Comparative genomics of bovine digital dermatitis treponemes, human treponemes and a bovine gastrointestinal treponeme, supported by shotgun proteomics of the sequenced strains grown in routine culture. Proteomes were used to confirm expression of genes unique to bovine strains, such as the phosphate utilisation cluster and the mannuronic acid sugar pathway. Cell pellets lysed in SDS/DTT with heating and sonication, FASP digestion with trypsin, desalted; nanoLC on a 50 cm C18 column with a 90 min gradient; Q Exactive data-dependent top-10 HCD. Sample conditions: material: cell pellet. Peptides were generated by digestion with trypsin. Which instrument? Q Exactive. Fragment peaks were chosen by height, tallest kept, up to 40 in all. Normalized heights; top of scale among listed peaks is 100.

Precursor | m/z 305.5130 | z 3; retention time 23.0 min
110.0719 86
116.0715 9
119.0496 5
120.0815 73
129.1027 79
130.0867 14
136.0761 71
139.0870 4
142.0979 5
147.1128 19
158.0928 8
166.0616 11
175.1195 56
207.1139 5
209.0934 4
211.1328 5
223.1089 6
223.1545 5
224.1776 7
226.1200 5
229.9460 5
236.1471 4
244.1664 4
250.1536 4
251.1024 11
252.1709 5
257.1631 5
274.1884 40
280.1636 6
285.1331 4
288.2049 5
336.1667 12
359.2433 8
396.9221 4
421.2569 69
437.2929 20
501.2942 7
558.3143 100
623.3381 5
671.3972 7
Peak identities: y(1) at 175.1195; y(2) at 274.1884; y(3) at 421.2569; y(3) 2+ at 211.1328; y(4) at 558.3143; y(5) at 671.3972; y(1)-NH3 at 158.0928; y(2)-NH3 at 257.1631; b(2)-H2O at 226.1200; b(5)-H2O at 623.3381; int. HF at 285.1331; imm H at 110.0719; imm F at 120.0815
Rank 1: DKIHFVR
Estimated confidence: confident
Modifications: none | Molecular formula: C42H67N13O10 | Theoretical neutral mass: 913.5134 Da | Mass error: +4.1 ppm | Cleavages seen: 5 of 6 | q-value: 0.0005 | Observed mass: 913.517 Da | Order not fixed by the main ion series: D1-K2